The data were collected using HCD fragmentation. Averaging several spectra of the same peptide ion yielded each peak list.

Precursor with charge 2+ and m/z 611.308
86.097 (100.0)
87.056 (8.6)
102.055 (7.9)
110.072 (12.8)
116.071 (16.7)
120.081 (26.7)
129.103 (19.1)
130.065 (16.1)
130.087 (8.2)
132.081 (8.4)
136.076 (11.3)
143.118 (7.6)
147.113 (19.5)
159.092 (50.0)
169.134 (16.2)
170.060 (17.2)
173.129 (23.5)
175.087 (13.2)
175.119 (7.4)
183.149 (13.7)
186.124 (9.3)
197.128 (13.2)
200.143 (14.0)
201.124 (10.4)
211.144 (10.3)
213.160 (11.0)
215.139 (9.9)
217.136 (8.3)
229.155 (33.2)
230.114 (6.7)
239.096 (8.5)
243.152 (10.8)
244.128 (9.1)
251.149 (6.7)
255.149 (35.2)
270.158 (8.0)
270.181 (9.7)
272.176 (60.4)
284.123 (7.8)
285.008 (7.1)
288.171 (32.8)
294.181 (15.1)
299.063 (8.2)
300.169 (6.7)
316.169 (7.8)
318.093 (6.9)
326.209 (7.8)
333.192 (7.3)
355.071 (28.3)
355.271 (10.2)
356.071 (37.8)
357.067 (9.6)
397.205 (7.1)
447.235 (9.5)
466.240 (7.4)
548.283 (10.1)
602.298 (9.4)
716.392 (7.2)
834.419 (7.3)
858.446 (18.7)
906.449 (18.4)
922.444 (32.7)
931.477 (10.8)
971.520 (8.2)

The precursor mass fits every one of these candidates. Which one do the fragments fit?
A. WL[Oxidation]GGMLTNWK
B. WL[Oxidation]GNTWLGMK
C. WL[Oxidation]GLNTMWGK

A fits best. Count of matched b and y ions: 6 for A, 3 for B and 3 for C.

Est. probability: 0.99
Marked peaks: imm L/I at 86.097, imm N at 87.056, y1-H2O at 129.103, y1-NH3 at 130.087, y1 at 147.113, imm W at 159.092, int. L[Oxidation]GG at 244.128, a2 at 288.171, b2 at 316.169, y2 at 333.192, y3 at 447.235, y4 at 548.283, precursor-H2O^2 at 602.298, y8 at 906.449